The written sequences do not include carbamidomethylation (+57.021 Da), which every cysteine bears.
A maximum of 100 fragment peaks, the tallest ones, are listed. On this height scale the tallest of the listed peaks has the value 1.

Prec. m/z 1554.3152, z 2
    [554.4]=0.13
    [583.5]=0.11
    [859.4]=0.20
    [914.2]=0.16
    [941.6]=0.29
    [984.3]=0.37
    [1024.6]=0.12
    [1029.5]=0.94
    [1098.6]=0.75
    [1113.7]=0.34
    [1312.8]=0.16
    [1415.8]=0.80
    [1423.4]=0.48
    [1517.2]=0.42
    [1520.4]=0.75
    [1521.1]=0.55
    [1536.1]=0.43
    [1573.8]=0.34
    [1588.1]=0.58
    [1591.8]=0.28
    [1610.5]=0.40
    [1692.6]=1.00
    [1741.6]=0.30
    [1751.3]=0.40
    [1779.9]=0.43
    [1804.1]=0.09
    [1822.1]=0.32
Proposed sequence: M[Oxidation]TLETKQIVEILTAYASAVGIGTTQVQPE (prob. 90%)
Modifications: oxidation on M1; Molecular formula: C136H227N33O47S; Calculated mass: 3106.6108 Da; Error: +1.6 ppm; Explained intensity: 46%; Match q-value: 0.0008; From protein: MICOS complex subunit MIC60 (IMMT, Q16891); Protein positions: 730-758; Taxon: Homo sapiens; Precursor neutral mass: 3106.616 Da; Order not shown by the fragments: M1-L12, Y15-A16, S17-V19, G20-I21, G22-E29
Fragment assignments: 859.4: y8+; 1029.5: y10+ +GI; 1520.4: y15+; 1591.8: y16+ +A; 1692.6: y17+ +T; 1415.8: b12+; 1588.1: b14+ +TA; 1822.1: b16+ +YA; 583.5: y5-NH3+; 1804.1: b16-H2O+

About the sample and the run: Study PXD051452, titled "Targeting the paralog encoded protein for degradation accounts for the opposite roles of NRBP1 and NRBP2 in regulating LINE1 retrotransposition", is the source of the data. The analysed material came from Homo sapiens. Recorded for this sample: strain: MCF-7; material: cells; extract: immunoprecipitate, in-gel trypsin digest. The enzyme used for digestion was trypsin. Expect fragment mass errors of up to 0.5 m/z.